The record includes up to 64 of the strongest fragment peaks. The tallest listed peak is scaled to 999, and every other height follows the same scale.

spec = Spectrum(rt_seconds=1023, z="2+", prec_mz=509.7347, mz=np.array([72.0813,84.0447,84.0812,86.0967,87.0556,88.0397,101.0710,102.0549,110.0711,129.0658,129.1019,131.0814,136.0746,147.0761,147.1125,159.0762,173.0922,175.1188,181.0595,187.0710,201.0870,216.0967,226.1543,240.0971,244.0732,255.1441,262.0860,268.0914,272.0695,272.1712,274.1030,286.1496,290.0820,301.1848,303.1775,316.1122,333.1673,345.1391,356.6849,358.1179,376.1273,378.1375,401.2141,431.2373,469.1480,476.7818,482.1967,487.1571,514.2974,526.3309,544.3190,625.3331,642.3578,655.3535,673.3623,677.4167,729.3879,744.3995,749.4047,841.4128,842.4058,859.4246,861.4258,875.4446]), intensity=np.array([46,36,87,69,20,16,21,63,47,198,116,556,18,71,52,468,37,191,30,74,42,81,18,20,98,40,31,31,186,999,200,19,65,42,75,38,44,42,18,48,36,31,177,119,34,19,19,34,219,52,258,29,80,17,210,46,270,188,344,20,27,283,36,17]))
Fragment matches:
- y1 +R, 175.1188
- y2 +P, 272.1712
- y3 +E, 401.2141
- y4 +I, 514.2974
- y5 +Q, 642.3578
- y6 +S, 729.3879
- b2 +EC[Carbamidomethyl], 290.0820
- y2-NH3, 255.1441
- y5-NH3, 625.3331
- y6-NH3^2, 356.6849
- b2-H2O, 272.0695
- b4-H2O, 487.1571
- a1, 102.0549
- a2, 262.0860
- int C[Carbamidomethyl]SQ-H2O, 358.1179
- int C[Carbamidomethyl]SQ, 376.1273
- imm(E-H2O), 84.0447
- imm(L/I), 86.0967
- imm(Q), 101.0710
Candidates:
1. EC[Carbamidomethyl]SQIEPR: 0.99
Elemental formula: C40H67N13O16S; Precursor error: -0.1 ppm; Source protein: NADH dehydrogenase [ubiquinone] 1 alpha subcomplex subunit 2 (100117608, A0A7M6UVE9); Order taken from the database: E1-C2
Apparently also in the isolation window: SADAELQQR/2 at m/z 509.25, with b2 159.0762, b3 274.1030, y2 303.1775, b4 345.1391, y3 431.2373, y4 544.3190, y5 673.3623, y6 744.3995, y7 859.4246

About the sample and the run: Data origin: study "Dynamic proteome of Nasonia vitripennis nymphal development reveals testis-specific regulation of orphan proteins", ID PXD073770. The origin of the sample is Nasonia vitripennis. Proteins were digested with trypsin. Measurements were performed with Q Exactive HF as the instrument.